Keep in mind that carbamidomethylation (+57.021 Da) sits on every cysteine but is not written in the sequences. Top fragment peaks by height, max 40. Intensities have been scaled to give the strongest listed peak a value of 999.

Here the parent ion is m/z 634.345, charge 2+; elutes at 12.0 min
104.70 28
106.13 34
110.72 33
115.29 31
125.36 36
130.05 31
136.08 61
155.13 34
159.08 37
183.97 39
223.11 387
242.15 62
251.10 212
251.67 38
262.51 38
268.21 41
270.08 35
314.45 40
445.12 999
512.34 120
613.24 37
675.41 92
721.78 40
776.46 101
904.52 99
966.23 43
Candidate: SYLQTYPFIK[Label:13C(6)15N(2)]
How sure: secure
Formula: C56[13C]6H90N10[15N]2O16; Matched intensity: 42%; Bonds covered: 7 of 9; Source protein: NH(3)-dependent NAD(+) synthetase (nadE, Q8XDZ9); Measured neutral mass: 1266.675 Da; Order not fixed by the main ion series: S1-Y2, P7-F8
Ion assignments:
| m/z | ion |
|---|---|
| 155.13 | y1 |
| 268.21 | y2 |
| 512.34 | y4 |
| 675.41 | y5 |
| 776.46 | y6 |
| 904.52 | y7 |
| 251.10 | b2 |
| 223.11 | a2 |
| 136.08 | imm(Y) |

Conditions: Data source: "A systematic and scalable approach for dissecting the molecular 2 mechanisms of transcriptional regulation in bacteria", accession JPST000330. Species sampled: Escherichia coli. Digestion was done with trypsin. The spectra come from LTQ Orbitrap Elite, and fragmentation was by HCD.